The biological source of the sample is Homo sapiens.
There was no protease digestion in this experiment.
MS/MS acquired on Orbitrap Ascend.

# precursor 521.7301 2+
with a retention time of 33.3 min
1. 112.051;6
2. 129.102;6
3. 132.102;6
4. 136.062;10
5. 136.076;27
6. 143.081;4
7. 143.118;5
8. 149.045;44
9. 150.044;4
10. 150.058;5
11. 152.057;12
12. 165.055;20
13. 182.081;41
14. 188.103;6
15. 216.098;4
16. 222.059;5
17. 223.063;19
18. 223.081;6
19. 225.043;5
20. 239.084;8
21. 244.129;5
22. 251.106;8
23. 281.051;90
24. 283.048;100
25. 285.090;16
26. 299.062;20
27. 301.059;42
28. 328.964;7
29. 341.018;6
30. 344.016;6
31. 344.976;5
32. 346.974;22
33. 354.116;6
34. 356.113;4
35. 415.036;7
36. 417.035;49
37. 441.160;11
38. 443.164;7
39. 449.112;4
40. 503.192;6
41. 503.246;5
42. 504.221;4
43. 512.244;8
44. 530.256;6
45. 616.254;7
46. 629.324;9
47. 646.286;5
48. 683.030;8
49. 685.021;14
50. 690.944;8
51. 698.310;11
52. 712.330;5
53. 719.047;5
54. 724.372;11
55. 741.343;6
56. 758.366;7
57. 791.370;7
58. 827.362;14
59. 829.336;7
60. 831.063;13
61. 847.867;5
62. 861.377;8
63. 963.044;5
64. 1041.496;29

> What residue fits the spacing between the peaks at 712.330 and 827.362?
A difference of 115.032 is observed; it matches aspartate (D), residue mass 115.027.

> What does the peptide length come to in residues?
Residue count: 9.

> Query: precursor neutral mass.
From (m/z − 1.00728) × 2 we get 1041.446 Da.

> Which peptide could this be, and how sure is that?
NTDKAVECY (0.99)

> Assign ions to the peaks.
imm. Y at 136.076, y(1) at 182.081, a(2) at 188.103, b(2) at 216.098, y(2) at 285.090, b(5)-H2O at 512.244, b(5) at 530.256, b(6) at 629.324, y(6) at 712.330, b(7)-NH3 at 741.343, b(7) at 758.366, y(7) at 827.362, b(8) at 861.377

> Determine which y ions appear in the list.
y1, y2, y6 and y7.

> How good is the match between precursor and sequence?
Compared with the calculated m/z (521.7291), the error amounts to +1.9 ppm.